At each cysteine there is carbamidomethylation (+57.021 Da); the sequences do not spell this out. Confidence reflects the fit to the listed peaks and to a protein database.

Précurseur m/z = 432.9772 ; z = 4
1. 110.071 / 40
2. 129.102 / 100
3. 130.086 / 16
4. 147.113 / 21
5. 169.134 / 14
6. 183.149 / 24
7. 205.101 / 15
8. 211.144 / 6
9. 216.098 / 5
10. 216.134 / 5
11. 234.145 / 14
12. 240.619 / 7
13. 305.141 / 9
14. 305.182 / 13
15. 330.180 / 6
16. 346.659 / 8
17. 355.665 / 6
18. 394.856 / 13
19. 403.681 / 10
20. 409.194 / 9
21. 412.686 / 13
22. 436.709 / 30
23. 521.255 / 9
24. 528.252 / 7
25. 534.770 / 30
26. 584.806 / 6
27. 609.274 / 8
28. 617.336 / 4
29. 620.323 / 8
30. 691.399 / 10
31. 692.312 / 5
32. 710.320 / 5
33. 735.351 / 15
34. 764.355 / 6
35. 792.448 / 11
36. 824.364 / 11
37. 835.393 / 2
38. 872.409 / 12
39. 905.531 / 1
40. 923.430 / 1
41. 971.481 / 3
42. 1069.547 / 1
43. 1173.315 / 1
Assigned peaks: 110.071 is imm. H, 129.102 is y1-H2O, 130.086 is y1-NH3, 147.113 is y1, 205.101 is b3++, 216.098 is internal-TN, 216.134 is y2-H2O, 234.145 is y2, 240.619 is b4++, 305.141 is b5++, 346.659 is b6-H2O++, 355.665 is b6++, 403.681 is b7-H2O++, 409.194 is b3, 412.686 is b7++, 609.274 is b5, 691.399 is y6, 692.312 is b6-H2O, 710.320 is b6, 792.448 is y7, 824.364 is b7, 905.531 is y8
Rank 1: RHDAETNITTEKVSK
Reliability: confident
Runners-up: none
Modified residues: none
Molecular formula: C71H121N23O27
Mass error: -0.3 ppm
Explained intensity: 61%
Bonds covered: 9 of 14
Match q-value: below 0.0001
From protein: Kinesin-like protein KIF1A (KIF1A, Q12756)
Order not fixed by the main ion series: R1-D3, T10-V13

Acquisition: The sample originates from Homo sapiens. TurboID streptavidin pull-down gel bands; reduction, alkylation, in-gel trypsin digestion. Proteins were subjected to digestion with trypsin. Fragmentation was done with HCD.